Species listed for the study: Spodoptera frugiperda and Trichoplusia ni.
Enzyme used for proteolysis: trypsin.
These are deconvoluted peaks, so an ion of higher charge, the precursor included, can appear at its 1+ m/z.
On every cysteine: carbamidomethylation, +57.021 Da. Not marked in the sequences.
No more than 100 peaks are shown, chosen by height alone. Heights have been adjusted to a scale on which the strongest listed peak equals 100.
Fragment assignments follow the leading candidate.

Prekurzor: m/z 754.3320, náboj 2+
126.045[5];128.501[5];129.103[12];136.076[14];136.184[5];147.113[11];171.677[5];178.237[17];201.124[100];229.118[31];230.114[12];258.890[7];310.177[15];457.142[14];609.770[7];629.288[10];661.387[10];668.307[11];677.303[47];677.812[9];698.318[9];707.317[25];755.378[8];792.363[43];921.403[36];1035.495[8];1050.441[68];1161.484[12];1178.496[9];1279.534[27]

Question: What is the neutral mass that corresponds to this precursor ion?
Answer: The neutral mass is 1506.649 Da, from (m/z − 1.00728) × 2.

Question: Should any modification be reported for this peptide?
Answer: No reportable modification.

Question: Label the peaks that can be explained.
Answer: 147.113 -> y1; 310.177 -> y2; 629.288 -> y5; 792.363 -> y6; 921.403 -> y7; 1050.441 -> y8; 1178.496 -> y9; 1279.534 -> y10; 229.118 -> b2; 129.103 -> y1-H2O; 1161.484 -> y9-NH3; 201.124 -> a2; 230.114 -> TQ internal; 136.076 -> immonium Y

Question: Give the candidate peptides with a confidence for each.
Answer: DITQEEYGDFYK
Chance of being right: 0.99

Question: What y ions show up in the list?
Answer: y1, y2, y5, y6, y7, y8, y9 and y10.

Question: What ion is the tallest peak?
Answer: The ion at m/z 201.124 is a2, corresponding to the first 2 residues (DI), charge 1+, minus CO.

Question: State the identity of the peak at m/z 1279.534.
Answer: The signal at m/z 1279.534 corresponds to y10, namely the last 10 residues (TQEEYGDFYK), charge 1+.